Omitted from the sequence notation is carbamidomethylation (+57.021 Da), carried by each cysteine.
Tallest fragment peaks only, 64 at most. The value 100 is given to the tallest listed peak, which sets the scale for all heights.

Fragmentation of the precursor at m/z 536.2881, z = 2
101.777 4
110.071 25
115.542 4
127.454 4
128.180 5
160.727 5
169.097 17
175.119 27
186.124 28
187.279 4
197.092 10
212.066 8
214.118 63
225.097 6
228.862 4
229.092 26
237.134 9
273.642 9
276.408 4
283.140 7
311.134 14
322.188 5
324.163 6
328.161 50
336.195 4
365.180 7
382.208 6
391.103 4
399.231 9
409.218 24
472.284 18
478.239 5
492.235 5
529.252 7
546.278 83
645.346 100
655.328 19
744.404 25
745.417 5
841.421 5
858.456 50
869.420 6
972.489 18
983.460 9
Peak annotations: Imm-H at 110.071 | y1 at 175.119 | a2 at 186.124 | b2-NH3 at 197.092 | b2 at 214.118 | internal-HS at 225.097 | internal-NN at 229.092 | internal-VH at 237.134 | y4++ at 273.642 | b3-NH3 at 311.134 | y2 at 322.188 | internal-VHS at 324.163 | b3 at 328.161 | y3 at 409.218 | y8-NH3++ at 478.239 | y4-NH3 at 529.252 | y4 at 546.278 | y5 at 645.346 | y7 at 858.456
Assignment: VNNVVHSFR - 0.99
PTMs: none; Formula: C47H74N16O13; Mass error: -0.4 ppm; Intensity explained: 73%; Source protein: Translationally-controlled tumor protein homolog (NCU06464, Q7RYV5); Position in protein: 64-72

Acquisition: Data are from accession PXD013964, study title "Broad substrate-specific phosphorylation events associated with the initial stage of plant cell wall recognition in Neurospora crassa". The sample is from Neurospora crassa. The protease here was trypsin. Spectra from Q Exactive.